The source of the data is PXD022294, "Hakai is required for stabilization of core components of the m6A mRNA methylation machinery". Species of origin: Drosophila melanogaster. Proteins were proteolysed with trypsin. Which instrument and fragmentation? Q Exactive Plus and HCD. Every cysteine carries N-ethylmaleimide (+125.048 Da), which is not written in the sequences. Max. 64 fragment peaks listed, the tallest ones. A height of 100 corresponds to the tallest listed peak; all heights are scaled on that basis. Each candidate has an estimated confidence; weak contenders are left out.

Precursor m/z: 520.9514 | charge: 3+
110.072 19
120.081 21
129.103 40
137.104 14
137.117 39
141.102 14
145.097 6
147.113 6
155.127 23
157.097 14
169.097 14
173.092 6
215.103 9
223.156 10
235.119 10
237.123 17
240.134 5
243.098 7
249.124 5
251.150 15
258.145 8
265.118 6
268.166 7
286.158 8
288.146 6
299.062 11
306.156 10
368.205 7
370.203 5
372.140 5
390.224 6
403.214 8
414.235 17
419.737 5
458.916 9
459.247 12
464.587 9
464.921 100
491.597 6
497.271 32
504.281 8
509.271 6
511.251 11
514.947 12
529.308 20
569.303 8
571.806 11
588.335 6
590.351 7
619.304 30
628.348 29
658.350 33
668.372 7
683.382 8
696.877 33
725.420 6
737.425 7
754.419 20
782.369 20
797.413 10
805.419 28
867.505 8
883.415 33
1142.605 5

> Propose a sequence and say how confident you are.
APHLSNK(+8.01)FESSSIK(+8.01)
Estimated probability: 0.99

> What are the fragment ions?
m/z 155.127: y1 +K(+8.01)
m/z 529.308: y5
m/z 658.350: y6 +E
m/z 805.419: y7 +F
m/z 403.214: y7++
m/z 1142.605: y10 +SNK(+8.01)
m/z 571.806: y10++
m/z 628.348: y11++ +L
m/z 696.877: y12++ +H
m/z 464.921: y12+++
m/z 497.271: y13+++ +P
m/z 169.097: b2 +AP
m/z 306.156: b3 +H
m/z 137.117: y1-H2O
m/z 288.146: b3-H2O
m/z 370.203: b7-NH3++
m/z 141.102: a2
m/z 514.947: precursor-H2O+++
m/z 110.072: immonium H
m/z 120.081: immonium F